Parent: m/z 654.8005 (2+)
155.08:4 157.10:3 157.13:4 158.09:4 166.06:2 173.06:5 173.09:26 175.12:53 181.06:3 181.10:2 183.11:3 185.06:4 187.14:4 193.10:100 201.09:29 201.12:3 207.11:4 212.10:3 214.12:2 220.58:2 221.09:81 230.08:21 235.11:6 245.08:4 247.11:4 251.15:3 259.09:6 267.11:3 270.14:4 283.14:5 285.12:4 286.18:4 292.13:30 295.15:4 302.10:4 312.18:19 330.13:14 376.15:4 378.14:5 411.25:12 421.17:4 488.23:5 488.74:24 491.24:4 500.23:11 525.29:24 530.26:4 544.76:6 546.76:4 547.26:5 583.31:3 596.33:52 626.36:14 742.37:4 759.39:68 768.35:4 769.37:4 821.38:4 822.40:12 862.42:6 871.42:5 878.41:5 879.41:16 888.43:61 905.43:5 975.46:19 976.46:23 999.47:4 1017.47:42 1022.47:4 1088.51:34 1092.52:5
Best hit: GYAEEYANVHR
Match confidence: near certain
Elemental formula: C57H81N17O19
Calculated mass: 1307.5895 Da
Precursor mass error: -2.3 ppm
Explained intensity: 71%
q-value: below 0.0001
Residues whose order the peaks leave open: G1-Y2
Peak identities:
* 175.12 = y1
* 312.18 = y2
* 411.25 = y3
* 525.29 = y4
* 596.33 = y5
* 759.39 = y6
* 888.43 = y7
* 1017.47 = y8
* 1088.51 = y9
* 544.76 = y9^2
* 221.09 = b2
* 292.13 = b3
* 421.17 = b4
* 158.09 = y1-NH3
* 295.15 = y2-NH3
* 742.37 = y6-NH3
* 999.47 = y8-H2O
* 500.23 = y8-H2O^2
* 193.10 = a2
* 173.09 = int AE-CO
* 201.09 = int AE
* 207.11 = int YA-CO
* 214.12 = int NV
* 235.11 = int YA
* 259.09 = int EE
* 330.13 = int AEE

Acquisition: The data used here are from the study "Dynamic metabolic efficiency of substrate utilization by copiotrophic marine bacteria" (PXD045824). Organisms in this study: Alteromonas macleodii and Ruegeria pomeroyi DSS-3. Conditions of this sample: strain: DSS-3; material: cells; medium: acetate. Digested with trypsin. Acquired on Orbitrap Fusion.